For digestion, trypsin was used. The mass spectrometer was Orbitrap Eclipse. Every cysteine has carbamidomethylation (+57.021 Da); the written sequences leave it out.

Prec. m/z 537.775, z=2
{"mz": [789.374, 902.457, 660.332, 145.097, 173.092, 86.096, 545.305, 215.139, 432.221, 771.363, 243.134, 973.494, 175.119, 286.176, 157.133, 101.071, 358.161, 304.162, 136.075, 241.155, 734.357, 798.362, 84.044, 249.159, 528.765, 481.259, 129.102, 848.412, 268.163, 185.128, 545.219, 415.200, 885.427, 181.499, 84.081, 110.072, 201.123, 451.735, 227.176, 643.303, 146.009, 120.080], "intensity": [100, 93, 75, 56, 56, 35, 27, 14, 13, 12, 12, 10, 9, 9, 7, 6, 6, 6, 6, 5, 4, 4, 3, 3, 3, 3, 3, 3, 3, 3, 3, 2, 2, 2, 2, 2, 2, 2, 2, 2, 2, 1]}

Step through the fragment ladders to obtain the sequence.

At charge 2+, a precursor m/z of 537.775 gives a neutral mass of 1073.535 Da.

y ladder (C-terminus first), start = water + proton (19.018):
y1 175.119: +156.101 = R
y2 304.162: +129.043 = E
y3 432.221: +128.059 = Q
y4 545.305: +113.084 = L/I
y5 660.332: +115.027 = D
y6 789.374: +129.042 = E
y7 902.457: +113.083 = L/I
y8 973.494: +71.037 = A
Spacing between the final y ion and MH+: 101.05 = T

b series, read from the N-terminus, beginning at a proton (1.007):
b2 173.092: +172.085 = a gap that may be A + T (this step gives no order)
b3 286.176: +113.084 = L/I

Answer: the peptide is TALEDIQER, with calculated mass 1073.535 Da. Caveat: nothing in these steps tells L from I.

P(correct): 99%
Fragment annotation: 84.044 immonium E-H2O; 86.096 immonium L/I; 101.071 immonium Q; 145.097 a_2; 157.133 internal AL-CO; 173.092 b_2; 175.119 y_1; 185.128 internal AL; 215.139 internal LE-CO; 243.134 internal LE; 268.163 b_3-H2O; 286.176 b_3; 304.162 y_2; 358.161 internal LED; 432.221 y_3; 451.735 y_7^2; 528.765 p-H2O^2; 545.305 y_4; 643.303 y_5-NH3; 660.332 y_5; 771.363 y_6-H2O; 789.374 y_6; 885.427 y_7-NH3; 902.457 y_7; 973.494 y_8